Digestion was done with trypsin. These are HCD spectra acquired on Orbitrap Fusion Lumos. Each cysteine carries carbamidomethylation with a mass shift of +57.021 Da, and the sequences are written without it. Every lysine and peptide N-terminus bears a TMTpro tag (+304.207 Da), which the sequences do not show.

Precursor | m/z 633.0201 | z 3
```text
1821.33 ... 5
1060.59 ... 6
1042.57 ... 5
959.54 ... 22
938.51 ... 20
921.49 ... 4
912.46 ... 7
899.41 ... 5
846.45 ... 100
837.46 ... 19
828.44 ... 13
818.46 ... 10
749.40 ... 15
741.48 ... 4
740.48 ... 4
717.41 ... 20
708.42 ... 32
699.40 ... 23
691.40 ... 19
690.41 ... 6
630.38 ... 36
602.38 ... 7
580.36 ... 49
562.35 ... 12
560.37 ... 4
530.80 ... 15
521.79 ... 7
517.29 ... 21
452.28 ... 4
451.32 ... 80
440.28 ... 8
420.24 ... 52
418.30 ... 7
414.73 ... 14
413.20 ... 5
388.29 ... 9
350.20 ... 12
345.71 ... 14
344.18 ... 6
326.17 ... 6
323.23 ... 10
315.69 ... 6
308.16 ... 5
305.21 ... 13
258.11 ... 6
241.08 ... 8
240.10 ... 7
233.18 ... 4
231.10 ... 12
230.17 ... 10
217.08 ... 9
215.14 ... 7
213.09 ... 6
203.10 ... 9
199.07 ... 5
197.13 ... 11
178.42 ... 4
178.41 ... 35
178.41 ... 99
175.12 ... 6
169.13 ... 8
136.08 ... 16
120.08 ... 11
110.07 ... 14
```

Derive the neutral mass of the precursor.
In daltons, 1896.038, from (m/z − 1.00728) × 3.

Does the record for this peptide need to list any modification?
No, nothing to report.

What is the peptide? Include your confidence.
DPLSEITEQEK
Estimated probability: 99%

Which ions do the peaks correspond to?
846.45: b5
451.32: y1
420.24: b1
580.36: y2
630.38: b3
708.42: y3
699.40: b4-18
959.54: b6
517.29: b2
938.51: y5
717.41: b4
837.46: y4
691.40: y3-17
345.71: y3-18^2+
305.21: whole tag
828.44: b5-18
231.10: internal-TE
562.35: y2-18
197.13: internal-IT-18
818.46: a5
217.08: internal-SE
203.10: internal-TE-28
602.38: a3
240.10: internal-EQ-18
215.14: internal-IT
1060.59: b7
690.41: y3-18
326.17: internal-EIT-18
213.09: internal-TE-18
344.18: internal-EIT
258.11: internal-EQ
199.07: internal-SE-18
1042.57: b7-18
921.49: y5-17

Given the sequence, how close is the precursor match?
Theoretical m/z = 633.0185, thus error = +2.5 ppm.